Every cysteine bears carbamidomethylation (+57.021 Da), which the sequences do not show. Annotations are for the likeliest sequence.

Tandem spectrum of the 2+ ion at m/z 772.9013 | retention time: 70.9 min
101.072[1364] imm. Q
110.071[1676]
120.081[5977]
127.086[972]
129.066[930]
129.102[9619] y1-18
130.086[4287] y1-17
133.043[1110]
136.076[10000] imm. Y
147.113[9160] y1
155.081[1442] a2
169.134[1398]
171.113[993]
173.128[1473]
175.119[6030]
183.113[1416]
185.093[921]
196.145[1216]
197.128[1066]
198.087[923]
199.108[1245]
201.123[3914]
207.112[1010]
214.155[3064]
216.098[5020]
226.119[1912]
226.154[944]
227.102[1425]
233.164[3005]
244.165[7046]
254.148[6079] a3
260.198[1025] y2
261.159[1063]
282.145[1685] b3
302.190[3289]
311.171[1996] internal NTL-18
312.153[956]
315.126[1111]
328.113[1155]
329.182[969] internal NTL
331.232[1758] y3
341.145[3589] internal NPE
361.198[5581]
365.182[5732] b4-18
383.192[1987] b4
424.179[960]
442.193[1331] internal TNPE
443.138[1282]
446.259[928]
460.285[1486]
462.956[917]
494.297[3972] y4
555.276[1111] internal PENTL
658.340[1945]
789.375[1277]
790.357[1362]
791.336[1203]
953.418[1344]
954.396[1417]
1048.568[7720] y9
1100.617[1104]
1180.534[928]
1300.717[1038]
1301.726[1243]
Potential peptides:
1. [Gln->pyro-Glu]-QAVTNPENTLYAIK, probability 99%
PTMs: cyclisation to pyroglutamate on the N-terminus; Calculated monoisotopic mass: 1543.7882 Da; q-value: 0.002; From protein: Heat shock protein 70 (PTTT1_LOCUS3339, A0A8J9X113); Location: 38-51

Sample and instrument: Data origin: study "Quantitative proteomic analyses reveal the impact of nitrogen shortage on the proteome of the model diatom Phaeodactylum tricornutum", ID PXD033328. The sample was sourced from Phaeodactylum tricornutum. Sample details: strain: Pt1 CCMP2561; material: cells; time: 7 days. The proteins had been digested by trypsin. MS/MS on Q Exactive HF, fragmentation by HCD.